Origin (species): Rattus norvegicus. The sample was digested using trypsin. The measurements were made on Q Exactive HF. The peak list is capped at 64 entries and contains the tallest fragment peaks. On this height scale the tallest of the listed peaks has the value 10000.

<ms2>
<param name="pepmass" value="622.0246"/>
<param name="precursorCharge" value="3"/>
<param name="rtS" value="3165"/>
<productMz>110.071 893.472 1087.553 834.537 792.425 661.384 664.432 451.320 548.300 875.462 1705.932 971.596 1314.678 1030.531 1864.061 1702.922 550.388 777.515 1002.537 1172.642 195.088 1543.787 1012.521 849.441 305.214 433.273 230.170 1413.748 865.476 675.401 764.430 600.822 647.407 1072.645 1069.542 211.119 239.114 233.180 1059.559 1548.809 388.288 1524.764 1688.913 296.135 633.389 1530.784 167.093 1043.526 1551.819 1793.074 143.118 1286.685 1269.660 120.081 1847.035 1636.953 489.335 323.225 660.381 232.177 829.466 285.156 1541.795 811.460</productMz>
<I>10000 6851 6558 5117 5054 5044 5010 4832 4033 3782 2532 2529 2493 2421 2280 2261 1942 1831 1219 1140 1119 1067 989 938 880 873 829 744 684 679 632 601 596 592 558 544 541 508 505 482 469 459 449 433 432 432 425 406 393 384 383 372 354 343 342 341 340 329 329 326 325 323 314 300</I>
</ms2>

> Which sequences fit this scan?
- [TMTpro]-QDLMTHGINVK[TMTpro] (confidence 99%)

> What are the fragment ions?
- y1, 451.320
- y2, 550.388
- y3, 664.432
- y4, 777.515
- y5, 834.537
- y6, 971.596
- y7, 1072.645
- b1, 433.273
- b2, 548.300
- b3, 661.384
- b4, 792.425
- b5, 893.472
- b6, 1030.531
- b7, 1087.553
- b8++, 600.822
- b9, 1314.678
- b10, 1413.748
- y3-NH3, 647.407
- b5-H2O, 875.462
- b6-H2O, 1012.521
- b7-H2O, 1069.542
- a3, 633.389
- a4, 764.430
- a5, 865.476
- a6, 1002.537
- a7, 1059.559
- a9, 1286.685
- precursor, 1864.061
- int(HG-CO), 167.093
- int(HG), 195.088
- int(TH-CO), 211.119
- int(TH), 239.114
- int(GIN), 285.156
- int(THG), 296.135
- imm H, 110.071
- cleaved tag, 305.214

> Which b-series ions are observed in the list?
b1, b2, b3, b4, b5, b6, b7, b8, b9 and b10.

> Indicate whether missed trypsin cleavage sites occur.
There are none.

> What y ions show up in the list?
y1, y2, y3, y4, y5, y6 and y7.